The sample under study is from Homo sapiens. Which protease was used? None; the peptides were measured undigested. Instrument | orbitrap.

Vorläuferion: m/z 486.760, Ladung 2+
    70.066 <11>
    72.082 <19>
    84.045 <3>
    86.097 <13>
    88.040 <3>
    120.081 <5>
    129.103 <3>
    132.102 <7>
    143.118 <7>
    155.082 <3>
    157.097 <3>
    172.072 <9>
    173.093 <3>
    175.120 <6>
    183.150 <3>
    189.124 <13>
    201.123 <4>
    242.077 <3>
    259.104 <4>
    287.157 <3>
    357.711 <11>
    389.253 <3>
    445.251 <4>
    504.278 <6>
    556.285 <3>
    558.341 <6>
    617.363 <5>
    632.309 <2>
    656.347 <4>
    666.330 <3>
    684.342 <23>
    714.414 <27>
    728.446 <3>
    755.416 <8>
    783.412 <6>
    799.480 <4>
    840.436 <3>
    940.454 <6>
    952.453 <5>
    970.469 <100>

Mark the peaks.
175.120 y1 +R, 389.253 y3 +TL, 504.278 y4 +D, 617.363 y5 +I, 714.414 y6 +P, 357.711 y6^2+, 172.072 b2 +NG, 259.104 b3 +S, 242.077 b3-17, 70.066 imm P, 86.097 imm L/I, 88.040 imm D

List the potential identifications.
NGSPIDTLR (99%)
Looks chimeric with: RLDNGQVGL/2 at m/z 486.27, with 132.102 y1, 189.124 y2, 556.285 b5, 684.342 b6, 783.412 b7, 840.436 b8